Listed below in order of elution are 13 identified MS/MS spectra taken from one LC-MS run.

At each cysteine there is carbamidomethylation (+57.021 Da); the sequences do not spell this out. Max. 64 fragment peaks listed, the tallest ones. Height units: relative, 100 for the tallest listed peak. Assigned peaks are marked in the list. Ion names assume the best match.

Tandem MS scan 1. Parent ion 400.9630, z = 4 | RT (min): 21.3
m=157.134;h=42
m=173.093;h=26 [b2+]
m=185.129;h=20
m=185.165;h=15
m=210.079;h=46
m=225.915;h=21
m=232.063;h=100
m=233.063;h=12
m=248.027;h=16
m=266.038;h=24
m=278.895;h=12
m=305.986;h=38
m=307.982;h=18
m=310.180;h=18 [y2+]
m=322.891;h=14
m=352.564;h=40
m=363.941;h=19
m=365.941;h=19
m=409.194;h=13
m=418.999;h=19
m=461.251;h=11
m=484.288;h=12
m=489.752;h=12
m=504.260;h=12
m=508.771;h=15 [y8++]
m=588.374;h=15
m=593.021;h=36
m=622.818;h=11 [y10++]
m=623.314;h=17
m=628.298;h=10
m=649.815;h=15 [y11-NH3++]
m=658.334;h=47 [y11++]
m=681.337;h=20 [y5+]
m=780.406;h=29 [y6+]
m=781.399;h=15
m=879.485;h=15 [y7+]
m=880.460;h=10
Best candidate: TAIANNHVVSFHYK
Conf.: very high, 99%
Not ruled out: -
Precursor mass error: +4.4 ppm | Matched intensity: 24%

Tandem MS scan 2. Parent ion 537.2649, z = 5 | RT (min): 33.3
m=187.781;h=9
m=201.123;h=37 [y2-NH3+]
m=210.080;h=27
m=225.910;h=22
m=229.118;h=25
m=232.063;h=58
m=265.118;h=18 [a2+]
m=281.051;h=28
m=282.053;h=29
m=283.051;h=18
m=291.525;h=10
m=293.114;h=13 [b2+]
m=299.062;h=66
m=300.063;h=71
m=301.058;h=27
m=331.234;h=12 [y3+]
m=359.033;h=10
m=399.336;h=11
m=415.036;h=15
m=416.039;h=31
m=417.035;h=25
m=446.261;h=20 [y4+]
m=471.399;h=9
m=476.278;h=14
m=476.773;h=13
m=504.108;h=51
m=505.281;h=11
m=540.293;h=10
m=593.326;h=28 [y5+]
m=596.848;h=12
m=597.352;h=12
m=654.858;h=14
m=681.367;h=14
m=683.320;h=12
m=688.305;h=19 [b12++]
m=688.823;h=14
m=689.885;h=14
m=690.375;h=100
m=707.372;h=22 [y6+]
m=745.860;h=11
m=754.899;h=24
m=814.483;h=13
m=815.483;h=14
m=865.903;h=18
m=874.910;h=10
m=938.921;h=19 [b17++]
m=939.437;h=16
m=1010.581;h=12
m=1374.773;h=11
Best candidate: YEDTVHHLADHGITTGEVNFDLAK
Conf.: high, 90%
Not ruled out: -
Precursor mass error: +5.9 ppm | Matched intensity: 17%

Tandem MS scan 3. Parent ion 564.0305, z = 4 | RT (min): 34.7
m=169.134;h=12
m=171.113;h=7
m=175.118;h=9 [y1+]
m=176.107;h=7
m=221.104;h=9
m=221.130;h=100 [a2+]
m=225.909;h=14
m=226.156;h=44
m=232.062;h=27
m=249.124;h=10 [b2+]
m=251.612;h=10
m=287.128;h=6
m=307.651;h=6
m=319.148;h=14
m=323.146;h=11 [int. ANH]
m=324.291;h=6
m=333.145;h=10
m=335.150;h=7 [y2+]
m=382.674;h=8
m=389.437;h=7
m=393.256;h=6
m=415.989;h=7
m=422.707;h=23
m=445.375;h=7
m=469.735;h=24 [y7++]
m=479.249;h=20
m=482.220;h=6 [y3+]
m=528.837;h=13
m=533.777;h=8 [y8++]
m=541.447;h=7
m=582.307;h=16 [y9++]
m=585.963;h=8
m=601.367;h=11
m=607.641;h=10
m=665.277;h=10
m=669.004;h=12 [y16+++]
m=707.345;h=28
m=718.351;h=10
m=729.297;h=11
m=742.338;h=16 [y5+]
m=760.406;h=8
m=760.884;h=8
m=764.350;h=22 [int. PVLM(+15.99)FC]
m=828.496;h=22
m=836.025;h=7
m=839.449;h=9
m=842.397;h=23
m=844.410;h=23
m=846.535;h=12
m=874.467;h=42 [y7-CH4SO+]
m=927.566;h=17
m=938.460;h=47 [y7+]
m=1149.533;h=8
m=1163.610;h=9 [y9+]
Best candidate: TFANHYNELPKPVLM(+15.99)FCR
Conf.: very high, 99%
Not ruled out: -
Precursor mass error: +2.6 ppm | Matched intensity: 41%

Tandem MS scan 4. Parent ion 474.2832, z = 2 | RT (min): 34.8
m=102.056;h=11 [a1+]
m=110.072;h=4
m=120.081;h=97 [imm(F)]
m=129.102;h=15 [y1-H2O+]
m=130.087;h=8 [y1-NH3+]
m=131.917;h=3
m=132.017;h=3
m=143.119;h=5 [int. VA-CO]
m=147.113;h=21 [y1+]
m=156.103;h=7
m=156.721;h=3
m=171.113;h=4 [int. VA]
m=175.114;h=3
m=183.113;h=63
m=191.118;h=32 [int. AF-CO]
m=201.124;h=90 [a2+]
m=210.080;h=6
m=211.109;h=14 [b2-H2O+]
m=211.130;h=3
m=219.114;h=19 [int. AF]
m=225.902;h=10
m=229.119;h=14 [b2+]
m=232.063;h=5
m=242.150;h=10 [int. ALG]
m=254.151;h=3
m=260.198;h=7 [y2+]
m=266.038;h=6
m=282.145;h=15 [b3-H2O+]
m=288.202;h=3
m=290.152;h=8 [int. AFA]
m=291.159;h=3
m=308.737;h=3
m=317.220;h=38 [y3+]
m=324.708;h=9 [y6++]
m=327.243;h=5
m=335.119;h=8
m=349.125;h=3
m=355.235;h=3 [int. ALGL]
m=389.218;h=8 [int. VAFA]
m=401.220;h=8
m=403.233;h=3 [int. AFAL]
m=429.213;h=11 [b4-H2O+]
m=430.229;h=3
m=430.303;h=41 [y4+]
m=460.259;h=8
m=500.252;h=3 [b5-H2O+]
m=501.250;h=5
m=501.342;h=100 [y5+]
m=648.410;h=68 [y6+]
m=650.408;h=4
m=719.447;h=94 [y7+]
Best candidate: EVAFALGLK
Conf.: very high, 99%
Not ruled out: -
Precursor mass error: +3.2 ppm | Matched intensity: 81%

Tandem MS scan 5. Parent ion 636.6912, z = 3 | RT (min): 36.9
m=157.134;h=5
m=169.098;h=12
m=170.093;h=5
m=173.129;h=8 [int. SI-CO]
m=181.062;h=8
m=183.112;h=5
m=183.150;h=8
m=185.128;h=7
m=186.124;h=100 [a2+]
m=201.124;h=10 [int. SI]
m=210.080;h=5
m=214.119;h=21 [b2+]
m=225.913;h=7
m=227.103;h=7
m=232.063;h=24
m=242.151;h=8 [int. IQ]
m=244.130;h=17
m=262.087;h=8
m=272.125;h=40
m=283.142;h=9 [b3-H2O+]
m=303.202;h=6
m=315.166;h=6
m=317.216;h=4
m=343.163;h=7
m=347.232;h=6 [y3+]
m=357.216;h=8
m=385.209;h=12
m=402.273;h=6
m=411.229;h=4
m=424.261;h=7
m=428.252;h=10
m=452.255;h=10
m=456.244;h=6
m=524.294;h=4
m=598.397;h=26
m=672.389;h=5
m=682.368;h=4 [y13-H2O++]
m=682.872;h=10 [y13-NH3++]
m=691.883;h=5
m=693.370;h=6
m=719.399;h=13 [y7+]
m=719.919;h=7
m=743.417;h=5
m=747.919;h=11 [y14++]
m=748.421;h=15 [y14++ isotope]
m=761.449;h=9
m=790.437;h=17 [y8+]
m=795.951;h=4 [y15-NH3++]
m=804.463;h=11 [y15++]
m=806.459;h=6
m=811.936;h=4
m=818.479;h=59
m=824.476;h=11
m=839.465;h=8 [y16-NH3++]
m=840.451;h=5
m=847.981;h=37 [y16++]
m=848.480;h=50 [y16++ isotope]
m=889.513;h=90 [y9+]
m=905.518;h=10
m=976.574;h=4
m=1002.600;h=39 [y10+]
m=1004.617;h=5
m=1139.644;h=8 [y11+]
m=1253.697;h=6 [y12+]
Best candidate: NVSIIQNHIVAGSLDSLK
Conf.: very high, 99%
Not ruled out: -
Precursor mass error: +2.2 ppm | Matched intensity: 54%

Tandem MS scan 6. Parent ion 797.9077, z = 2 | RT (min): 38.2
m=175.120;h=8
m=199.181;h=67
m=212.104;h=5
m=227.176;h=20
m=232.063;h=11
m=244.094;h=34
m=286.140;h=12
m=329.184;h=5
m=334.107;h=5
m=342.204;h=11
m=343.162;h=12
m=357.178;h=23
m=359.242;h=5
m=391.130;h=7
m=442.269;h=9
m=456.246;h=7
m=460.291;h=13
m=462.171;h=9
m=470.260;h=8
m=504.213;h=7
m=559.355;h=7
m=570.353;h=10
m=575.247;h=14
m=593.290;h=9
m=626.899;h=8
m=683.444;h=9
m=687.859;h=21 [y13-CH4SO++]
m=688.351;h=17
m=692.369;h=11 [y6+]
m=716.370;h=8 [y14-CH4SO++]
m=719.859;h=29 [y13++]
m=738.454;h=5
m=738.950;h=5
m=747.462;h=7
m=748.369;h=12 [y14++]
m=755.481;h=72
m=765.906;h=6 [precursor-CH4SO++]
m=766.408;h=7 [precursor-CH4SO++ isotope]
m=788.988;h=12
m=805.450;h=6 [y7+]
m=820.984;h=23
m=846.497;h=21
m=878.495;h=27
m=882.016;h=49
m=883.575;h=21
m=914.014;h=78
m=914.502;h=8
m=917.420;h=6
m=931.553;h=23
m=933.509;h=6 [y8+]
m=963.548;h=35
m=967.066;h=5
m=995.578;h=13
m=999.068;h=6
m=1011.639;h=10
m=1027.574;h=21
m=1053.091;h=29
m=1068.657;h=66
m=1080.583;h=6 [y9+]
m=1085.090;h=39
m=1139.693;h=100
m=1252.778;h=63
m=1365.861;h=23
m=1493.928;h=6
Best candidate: VGPGGM(+15.99)FQIVADM(+15.99)LK
Conf.: high, 90%
Not ruled out: -
Precursor mass error: +7.1 ppm | Matched intensity: 9%

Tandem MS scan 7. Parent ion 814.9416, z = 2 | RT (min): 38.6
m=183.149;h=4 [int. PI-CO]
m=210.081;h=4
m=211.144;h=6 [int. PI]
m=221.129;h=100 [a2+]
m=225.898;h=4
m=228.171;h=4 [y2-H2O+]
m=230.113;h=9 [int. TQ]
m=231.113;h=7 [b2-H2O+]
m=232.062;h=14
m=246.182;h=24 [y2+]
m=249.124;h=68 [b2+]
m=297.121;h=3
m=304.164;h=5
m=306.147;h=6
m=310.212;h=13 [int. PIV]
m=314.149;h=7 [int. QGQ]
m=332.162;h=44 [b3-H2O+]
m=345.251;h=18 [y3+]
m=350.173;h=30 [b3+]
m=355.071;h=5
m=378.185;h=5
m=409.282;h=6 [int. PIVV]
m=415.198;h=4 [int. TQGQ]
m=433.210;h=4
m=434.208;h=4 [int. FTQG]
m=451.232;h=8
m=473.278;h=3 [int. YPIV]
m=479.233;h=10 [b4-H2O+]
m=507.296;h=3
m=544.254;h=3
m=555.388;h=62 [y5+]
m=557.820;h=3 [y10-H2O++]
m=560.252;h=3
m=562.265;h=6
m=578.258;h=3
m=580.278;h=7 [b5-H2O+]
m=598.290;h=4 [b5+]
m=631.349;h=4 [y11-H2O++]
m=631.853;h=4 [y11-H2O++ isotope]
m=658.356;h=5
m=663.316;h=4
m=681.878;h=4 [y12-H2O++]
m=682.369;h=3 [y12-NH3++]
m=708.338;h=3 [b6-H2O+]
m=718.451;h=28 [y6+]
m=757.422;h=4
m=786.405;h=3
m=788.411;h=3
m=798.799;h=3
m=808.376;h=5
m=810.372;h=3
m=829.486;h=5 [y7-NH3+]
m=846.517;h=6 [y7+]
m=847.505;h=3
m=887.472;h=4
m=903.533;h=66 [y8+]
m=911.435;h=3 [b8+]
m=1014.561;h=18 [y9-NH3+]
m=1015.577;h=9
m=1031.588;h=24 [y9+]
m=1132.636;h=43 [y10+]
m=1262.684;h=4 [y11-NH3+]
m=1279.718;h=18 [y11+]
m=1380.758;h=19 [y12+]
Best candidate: TFTFTQGQYPIVVK
Conf.: very high, 99%
Not ruled out: -
Precursor mass error: +4.7 ppm | Matched intensity: 85%

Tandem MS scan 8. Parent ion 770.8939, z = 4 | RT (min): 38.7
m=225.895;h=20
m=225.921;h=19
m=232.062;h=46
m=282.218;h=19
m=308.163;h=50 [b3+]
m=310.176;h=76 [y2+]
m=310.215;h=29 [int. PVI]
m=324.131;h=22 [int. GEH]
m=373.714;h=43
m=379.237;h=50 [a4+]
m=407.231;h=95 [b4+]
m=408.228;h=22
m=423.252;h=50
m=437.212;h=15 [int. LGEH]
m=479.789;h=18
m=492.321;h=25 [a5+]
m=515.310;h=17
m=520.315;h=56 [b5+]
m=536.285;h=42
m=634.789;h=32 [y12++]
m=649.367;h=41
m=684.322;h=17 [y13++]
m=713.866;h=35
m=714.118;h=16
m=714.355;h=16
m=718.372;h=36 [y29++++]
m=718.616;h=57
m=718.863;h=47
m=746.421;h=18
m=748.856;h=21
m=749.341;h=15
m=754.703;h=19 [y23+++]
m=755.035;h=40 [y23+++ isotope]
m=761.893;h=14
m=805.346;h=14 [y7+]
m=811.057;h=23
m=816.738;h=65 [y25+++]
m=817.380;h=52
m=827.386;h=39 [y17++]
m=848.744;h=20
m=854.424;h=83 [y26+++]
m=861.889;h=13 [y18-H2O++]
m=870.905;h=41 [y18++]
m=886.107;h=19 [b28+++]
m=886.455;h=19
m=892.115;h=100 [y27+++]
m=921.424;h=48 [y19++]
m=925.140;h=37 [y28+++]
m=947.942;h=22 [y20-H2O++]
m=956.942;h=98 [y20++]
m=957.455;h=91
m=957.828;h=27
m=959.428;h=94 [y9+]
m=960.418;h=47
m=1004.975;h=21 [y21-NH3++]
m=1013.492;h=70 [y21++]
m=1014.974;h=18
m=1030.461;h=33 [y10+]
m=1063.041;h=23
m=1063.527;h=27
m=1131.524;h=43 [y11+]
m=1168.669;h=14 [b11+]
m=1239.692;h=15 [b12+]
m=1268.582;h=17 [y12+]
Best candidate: (-17.03)-QVPVILGEHVIATSGTGAVHTAPGHGADDYK
Conf.: very high, 99%
Not ruled out: -
Precursor mass error: +3.3 ppm | Matched intensity: 61%

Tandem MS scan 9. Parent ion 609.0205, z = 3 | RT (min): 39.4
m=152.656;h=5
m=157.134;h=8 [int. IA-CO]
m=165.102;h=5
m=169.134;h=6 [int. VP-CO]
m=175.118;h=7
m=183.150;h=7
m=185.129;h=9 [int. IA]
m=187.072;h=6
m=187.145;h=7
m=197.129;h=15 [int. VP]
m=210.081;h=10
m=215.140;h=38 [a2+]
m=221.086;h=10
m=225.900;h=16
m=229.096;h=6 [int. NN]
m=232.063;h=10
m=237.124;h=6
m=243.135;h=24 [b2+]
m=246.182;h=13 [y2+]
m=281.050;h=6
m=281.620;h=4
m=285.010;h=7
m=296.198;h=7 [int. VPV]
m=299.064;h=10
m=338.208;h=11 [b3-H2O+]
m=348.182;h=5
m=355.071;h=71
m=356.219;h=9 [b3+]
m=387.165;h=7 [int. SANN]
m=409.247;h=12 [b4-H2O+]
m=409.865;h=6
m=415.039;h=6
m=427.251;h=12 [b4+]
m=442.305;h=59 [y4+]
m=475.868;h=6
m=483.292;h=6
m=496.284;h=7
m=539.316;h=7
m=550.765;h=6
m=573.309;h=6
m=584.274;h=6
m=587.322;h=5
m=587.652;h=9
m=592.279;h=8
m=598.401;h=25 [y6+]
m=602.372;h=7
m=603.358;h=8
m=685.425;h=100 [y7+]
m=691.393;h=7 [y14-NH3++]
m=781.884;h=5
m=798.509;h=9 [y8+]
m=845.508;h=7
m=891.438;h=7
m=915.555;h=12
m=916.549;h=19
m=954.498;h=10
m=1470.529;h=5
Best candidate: ELIAITSANNISGVPVVK
Conf.: high, 90%
Not ruled out: -
Precursor mass error: +2.2 ppm | Matched intensity: 52%

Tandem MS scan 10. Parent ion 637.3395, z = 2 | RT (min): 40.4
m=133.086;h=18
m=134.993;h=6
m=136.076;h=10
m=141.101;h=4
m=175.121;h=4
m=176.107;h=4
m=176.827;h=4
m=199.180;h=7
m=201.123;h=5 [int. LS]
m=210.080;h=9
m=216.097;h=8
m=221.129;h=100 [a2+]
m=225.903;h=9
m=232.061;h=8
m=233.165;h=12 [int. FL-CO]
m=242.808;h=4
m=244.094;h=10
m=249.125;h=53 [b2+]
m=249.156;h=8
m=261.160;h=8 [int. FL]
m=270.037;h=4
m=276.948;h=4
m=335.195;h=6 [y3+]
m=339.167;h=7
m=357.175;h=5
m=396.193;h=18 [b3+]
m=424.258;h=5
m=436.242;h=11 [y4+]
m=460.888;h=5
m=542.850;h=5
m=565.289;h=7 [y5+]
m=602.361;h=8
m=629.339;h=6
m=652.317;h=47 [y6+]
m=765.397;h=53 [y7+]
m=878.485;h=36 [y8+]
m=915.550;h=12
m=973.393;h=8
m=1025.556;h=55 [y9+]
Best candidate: TFFLLSETTSK
Conf.: very high, 99%
Not ruled out: -
Precursor mass error: +3.4 ppm | Matched intensity: 69%

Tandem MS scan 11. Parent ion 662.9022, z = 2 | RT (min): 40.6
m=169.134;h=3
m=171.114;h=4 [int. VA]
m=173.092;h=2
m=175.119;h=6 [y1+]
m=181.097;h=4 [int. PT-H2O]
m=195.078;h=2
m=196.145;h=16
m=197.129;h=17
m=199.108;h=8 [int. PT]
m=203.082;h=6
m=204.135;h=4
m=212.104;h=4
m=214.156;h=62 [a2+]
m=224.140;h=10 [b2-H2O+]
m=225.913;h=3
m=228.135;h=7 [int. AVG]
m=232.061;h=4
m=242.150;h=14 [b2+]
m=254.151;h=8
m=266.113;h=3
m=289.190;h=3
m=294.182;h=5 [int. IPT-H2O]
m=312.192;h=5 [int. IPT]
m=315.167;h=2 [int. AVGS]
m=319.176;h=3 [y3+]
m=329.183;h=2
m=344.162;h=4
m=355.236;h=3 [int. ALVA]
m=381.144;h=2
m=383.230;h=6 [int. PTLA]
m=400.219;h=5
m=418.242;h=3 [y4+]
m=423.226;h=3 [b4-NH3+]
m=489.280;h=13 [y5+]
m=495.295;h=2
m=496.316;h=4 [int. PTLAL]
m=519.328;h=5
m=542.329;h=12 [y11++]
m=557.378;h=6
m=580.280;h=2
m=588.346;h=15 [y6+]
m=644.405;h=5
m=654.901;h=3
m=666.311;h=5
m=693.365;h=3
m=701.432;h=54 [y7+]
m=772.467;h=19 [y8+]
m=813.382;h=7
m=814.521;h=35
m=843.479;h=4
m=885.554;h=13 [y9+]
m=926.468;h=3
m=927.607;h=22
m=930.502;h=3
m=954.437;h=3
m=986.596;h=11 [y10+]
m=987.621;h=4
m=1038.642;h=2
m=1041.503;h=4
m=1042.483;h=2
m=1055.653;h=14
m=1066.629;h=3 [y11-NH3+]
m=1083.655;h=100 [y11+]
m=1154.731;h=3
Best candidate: QIPTLALVAVGSR
Conf.: very high, 99%
Not ruled out: -
Precursor mass error: +1.8 ppm | Matched intensity: 63%

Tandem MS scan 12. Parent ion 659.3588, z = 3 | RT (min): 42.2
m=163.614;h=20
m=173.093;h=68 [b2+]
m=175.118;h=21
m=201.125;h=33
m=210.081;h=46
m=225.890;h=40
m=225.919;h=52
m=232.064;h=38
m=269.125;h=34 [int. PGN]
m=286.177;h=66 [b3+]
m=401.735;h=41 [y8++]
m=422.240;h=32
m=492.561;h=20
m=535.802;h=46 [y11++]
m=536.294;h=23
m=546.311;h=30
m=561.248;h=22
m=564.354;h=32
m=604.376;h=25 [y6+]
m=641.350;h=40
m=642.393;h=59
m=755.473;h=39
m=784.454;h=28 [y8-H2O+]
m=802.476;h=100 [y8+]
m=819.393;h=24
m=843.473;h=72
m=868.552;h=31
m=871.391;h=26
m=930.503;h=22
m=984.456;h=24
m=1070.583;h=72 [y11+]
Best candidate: TALLFVCTPGNPTGTVLSK
Conf.: high, 90%
Not ruled out: -
Precursor mass error: +4.9 ppm | Matched intensity: 39%

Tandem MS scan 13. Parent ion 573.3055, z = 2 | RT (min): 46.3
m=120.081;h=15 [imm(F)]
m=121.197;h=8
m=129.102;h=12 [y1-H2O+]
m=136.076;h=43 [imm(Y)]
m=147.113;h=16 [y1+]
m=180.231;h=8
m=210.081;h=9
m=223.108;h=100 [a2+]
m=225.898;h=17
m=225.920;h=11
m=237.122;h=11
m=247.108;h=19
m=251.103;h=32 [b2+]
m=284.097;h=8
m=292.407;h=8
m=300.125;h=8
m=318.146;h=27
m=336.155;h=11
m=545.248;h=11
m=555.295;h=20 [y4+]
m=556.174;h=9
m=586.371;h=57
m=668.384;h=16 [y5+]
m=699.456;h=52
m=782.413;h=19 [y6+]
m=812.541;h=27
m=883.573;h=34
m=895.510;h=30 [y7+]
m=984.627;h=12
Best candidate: SYLNLFNFK
Conf.: very high, 99%
Not ruled out: -
Precursor mass error: +4.1 ppm | Matched intensity: 47%

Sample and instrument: Digestion was done with trypsin. These are HCD spectra acquired on Q Exactive HF.